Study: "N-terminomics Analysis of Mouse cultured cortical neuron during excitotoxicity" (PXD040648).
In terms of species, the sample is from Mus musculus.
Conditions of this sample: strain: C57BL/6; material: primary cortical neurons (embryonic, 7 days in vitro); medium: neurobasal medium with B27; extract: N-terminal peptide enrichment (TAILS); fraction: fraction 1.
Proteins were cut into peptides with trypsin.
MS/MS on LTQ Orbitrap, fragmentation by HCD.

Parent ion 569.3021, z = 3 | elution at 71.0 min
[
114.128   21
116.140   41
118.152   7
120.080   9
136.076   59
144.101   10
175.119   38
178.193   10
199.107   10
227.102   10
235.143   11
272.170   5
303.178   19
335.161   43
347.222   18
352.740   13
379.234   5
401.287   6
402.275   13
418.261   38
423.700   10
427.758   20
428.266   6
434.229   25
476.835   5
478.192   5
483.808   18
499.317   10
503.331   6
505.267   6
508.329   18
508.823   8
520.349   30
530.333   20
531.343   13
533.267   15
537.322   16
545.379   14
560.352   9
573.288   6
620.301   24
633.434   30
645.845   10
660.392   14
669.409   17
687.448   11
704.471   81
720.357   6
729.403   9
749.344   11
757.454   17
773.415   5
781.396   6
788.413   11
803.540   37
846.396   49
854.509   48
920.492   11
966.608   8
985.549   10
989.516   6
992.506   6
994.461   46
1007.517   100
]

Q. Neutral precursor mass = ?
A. Take the m/z, subtract 1.00728, multiply what remains by 3, and you get 1704.884 Da.

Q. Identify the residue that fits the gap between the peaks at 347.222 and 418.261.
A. The match is alanine (A): gap 71.039, residue mass 71.037.

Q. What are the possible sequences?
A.
- (+32.06)-GVSAALESLPESPSSSR	probable, 90%

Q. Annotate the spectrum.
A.
175.119 y1
347.222 b4
418.261 b5
423.700 y8(2+)
531.343 b6
533.267 y5
620.301 y6
660.392 b7
729.403 b8-18
749.344 y7
846.396 y8